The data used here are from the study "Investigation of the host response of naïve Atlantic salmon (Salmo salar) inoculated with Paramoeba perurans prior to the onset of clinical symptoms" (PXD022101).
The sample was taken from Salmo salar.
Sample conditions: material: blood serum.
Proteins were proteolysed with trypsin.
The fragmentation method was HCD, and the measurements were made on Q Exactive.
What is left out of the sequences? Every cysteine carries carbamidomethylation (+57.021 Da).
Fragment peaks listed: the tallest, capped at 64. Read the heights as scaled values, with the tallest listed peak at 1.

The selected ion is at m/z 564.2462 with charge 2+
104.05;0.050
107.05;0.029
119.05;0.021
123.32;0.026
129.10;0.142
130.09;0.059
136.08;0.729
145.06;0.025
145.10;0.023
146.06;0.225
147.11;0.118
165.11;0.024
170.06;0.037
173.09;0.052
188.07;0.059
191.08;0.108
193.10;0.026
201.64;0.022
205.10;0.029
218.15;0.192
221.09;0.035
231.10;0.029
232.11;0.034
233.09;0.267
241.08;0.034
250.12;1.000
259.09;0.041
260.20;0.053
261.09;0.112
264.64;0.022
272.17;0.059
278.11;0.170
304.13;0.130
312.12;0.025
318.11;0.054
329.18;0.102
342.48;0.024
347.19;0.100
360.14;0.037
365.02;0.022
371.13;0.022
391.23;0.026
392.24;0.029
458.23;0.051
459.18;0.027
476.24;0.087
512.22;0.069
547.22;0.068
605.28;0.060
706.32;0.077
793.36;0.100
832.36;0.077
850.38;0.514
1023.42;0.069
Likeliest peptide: NYGSTEEEAK, almost certain
Precursor error: -0.0 ppm
Matched intensity: 71%
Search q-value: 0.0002
Protein: Cystein proteinase inhibitor protein salarin (salarin, Q70SU8)
Location: 207-216
Organism: Salmo salar
Residues the ladder does not order: N1-Y2
Identified fragments:
- 129.10: y1-H2O+
- 130.09: y1-NH3+
- 136.08: imm Y
- 145.06: internal GS
- 147.11: y1+
- 193.10: internal YG-CO
- 218.15: y2+
- 221.09: internal YG
- 231.10: internal TE
- 241.08: internal EE-H2O
- 250.12: a2+
- 259.09: internal EE
- 261.09: b2-NH3+
- 278.11: b2+
- 318.11: b3-NH3+
- 329.18: y3-H2O+
- 347.19: y3+
- 360.14: internal TEE
- 458.23: y4-H2O+
- 476.24: y4+
- 605.28: y5+
- 706.32: y6+
- 793.36: y7+
- 832.36: y8-H2O+
- 850.38: y8+